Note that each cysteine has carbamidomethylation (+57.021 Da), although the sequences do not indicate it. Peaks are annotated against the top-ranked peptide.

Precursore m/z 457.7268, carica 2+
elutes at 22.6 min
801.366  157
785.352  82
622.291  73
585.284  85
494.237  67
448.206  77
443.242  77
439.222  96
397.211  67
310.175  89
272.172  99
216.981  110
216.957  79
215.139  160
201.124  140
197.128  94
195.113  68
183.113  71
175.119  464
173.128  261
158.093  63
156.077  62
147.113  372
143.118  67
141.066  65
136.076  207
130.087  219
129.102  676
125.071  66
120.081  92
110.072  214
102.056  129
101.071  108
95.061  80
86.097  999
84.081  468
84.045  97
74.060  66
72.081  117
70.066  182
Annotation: immonium T at 74.060, immonium E-H2O at 84.045, immonium K-NH3 at 84.081, immonium L/I at 86.097, immonium E at 102.056, y1-H2O at 129.102, y1-NH3 at 130.087, immonium Y at 136.076, y1 at 147.113, a2 at 173.128, b2-H2O at 183.113, b2 at 201.124, y2 at 310.175, y3 at 397.211, y5 at 585.284, y7 at 801.366
Peptide: LSESTSYK (prob. 99%)
Backbone bonds with an ion: 6 of 7; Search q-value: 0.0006; Protein: Fibronectin type-III domain-containing protein 3A (Fndc3a, Q8BX90); Location: 1013-1020

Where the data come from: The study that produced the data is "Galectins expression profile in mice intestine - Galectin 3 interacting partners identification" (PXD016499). The biological source of the sample is Mus musculus. Recorded for this sample: strain: C57BL/6; material: jejunum enterocytes. Protein cleavage by trypsin. Ion dissociation was performed by HCD.